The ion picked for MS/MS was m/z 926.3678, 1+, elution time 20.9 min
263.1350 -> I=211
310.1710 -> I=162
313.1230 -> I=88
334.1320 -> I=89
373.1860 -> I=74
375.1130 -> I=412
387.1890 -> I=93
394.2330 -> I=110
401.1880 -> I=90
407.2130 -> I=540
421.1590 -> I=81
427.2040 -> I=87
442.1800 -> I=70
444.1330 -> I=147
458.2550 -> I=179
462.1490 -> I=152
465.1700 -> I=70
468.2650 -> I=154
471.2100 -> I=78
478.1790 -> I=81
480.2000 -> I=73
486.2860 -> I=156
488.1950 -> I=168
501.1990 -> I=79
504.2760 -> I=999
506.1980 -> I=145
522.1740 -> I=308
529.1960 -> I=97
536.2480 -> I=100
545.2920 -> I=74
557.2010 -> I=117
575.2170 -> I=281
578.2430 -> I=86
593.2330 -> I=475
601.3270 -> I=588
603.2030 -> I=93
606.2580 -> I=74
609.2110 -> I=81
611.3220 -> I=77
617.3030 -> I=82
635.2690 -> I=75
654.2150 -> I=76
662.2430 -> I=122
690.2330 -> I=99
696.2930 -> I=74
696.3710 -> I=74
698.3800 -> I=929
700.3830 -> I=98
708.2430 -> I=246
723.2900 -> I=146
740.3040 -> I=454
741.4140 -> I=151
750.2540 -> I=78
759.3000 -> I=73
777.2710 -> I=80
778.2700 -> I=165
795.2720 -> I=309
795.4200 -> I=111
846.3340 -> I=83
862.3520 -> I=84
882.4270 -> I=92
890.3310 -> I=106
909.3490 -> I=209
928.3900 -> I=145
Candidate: GEFSGDDSL
Assignment confidence: 0.99
Could also be: n/a
Modified residues: none
Formula: C38H55N9O18
Theoretical neutral mass: 925.3665 Da
Mass error: -6.5 ppm
Observed mass: 925.361 Da
Identified fragments:
506.1980 y5
740.3040 y7 +FS
334.1320 b3 +GEF
421.1590 b4 +S
478.1790 b5 +G
593.2330 b6 +D
708.2430 b7 +D
795.2720 b8 +S
488.1950 y5-H2O
575.2170 b6-H2O
690.2330 b7-H2O
777.2710 b8-H2O
909.3490 precursor-NH3
375.1130 int(SGDD)

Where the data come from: The sample was obtained from Homo sapiens. Sample conditions: material: pleural effusion cells; clinical group: epithelioid malignant pleural mesothelioma; extract: HLA class I peptides (W6/32 immunoprecipitation). Note that the peptides were measured with no protease digestion. Instrument | Bruker Daltonics timsTOF series.